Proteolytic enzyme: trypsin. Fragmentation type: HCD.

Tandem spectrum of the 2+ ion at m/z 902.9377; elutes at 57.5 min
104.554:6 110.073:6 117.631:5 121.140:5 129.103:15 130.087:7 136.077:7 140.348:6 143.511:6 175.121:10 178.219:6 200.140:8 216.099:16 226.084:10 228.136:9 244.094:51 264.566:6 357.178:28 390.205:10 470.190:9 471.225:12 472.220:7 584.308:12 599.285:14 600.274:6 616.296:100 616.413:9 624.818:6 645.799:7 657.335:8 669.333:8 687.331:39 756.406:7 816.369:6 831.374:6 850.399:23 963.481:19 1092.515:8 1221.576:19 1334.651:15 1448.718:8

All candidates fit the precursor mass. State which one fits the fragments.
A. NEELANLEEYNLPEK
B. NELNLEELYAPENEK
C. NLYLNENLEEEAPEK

Candidate B. How many b and y ions does each candidate match? 2 for A, 13 for B and 2 for C.

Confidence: 99%
Ion assignments: y1-H2O at 129.103 | y1-NH3 at 130.087 | Y immonium at 136.077 | LN-CO internal at 200.140 | a2 at 216.099 | b2-H2O at 226.084 | LN internal at 228.136 | b2 at 244.094 | b3 at 357.178 | y3 at 390.205 | PENE internal at 470.190 | b4 at 471.225 | b5 at 584.308 | y5 at 616.296 | y6-H2O at 669.333 | y6 at 687.331 | y7 at 850.399 | y8 at 963.481 | y9 at 1092.515 | y10 at 1221.576 | y11 at 1334.651 | y12 at 1448.718